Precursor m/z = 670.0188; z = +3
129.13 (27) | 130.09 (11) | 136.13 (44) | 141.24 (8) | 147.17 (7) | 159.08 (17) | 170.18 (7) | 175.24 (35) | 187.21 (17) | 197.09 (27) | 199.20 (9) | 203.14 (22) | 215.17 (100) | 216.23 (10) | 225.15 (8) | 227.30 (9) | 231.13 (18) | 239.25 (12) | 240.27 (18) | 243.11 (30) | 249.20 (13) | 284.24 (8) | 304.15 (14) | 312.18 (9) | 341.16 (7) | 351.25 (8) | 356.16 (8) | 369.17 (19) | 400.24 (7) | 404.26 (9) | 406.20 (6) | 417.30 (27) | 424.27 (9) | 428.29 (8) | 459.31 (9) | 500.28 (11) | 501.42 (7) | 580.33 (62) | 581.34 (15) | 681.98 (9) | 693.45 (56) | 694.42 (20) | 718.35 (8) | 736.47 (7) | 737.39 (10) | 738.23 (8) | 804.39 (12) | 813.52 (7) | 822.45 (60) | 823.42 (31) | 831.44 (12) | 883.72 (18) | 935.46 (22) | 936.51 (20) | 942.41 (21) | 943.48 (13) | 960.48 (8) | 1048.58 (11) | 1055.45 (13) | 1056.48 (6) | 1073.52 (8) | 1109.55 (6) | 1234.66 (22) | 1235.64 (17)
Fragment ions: y1 175.24, y2 304.15, y3 417.30, y4 580.33, y5 693.45, y6 822.45, y7 935.46, y8 1048.58, y10 1234.66, y11++ 681.98, y15++ 883.72, b2 243.11, b8 831.44, b9 960.48, b10 1073.52, y3-NH3 400.24, y6-H2O 804.39, b2-H2O 225.15, b3-H2O 312.18, b4-H2O 369.17, b5-H2O 500.28, b8-H2O 813.52, b9-H2O 942.41, a2 215.17, imm(Y) 136.13, y4 iso1 581.34, y5 iso1 694.42, y6 iso1 823.42, b9-H2O iso1 943.48, y10 iso1 1235.64
Matches:
#1 ELSGMQKGELLELYIER [0.99]
Chemical formula: C88H146N22O29S | Monoisotopic mass: 2007.0347 Da | Mass error: -0.1 ppm | Share of listed intensity explained: 65% | Bonds covered: 12 of 16 | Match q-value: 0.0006 | Measured neutral mass: 2007.035 Da

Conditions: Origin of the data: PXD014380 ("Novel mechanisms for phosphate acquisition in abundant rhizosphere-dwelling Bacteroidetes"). Biological source: Flavobacterium sp. 316. Sample details: strain: DSM2064 (UW101); treatment: phosphate deplete; dose: 50 µM KH2PO4; medium: Minimal A medium with glucose. enzyme=trypsin. The instrument was Orbitrap Fusion ETD. Low-resolution MS/MS; allow 0.5 m/z on fragment masses.